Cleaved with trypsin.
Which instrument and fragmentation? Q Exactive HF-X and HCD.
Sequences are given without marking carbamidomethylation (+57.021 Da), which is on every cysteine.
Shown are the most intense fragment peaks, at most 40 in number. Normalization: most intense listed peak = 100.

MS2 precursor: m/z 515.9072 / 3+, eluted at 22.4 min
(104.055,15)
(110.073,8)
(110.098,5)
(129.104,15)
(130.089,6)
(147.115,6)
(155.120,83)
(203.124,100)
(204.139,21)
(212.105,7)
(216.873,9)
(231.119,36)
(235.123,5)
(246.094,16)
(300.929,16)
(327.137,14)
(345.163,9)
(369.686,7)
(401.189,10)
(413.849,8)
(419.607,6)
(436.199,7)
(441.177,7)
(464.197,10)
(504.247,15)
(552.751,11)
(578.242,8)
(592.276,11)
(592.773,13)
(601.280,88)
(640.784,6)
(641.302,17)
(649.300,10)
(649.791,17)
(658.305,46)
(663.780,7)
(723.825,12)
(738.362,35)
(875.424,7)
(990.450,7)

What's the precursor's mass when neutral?
1544.700 Da; that is (m/z − 1.00728) times 3.

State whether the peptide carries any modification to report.
No.

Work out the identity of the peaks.
| m/z | ion |
|---|---|
| 147.115 | y1 +K |
| 204.139 | y2 +G |
| 504.247 | y6 |
| 641.302 | y7 +H |
| 738.362 | y8 +P |
| 369.686 | y8++ |
| 875.424 | y9 +H |
| 990.450 | y10 +D |
| 552.751 | y11++ +N |
| 601.280 | y12++ +P |
| 401.189 | y12+++ |
| 658.305 | y13++ +N |
| 723.825 | y14++ +M |
| 231.119 | b2 +VM |
| 345.163 | b3 +N |
| 129.104 | y1-H2O |
| 130.089 | y1-NH3 |
| 592.276 | y12-H2O++ |
| 649.300 | y13-H2O++ |
| 649.791 | y13-NH3++ |
| 203.124 | a2 |
| 212.105 | int. NP |
| 235.123 | int. HP |
| 246.094 | int. MN |
| 327.137 | int. PND |
| 441.177 | int. NPND |
| 464.197 | int. PNDH |
| 104.055 | Imm-M |
| 110.073 | Imm-H |
| 592.773 | y12-H2O++ 13C |

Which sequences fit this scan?
VMNPNDHPHGGGEGK [0.99]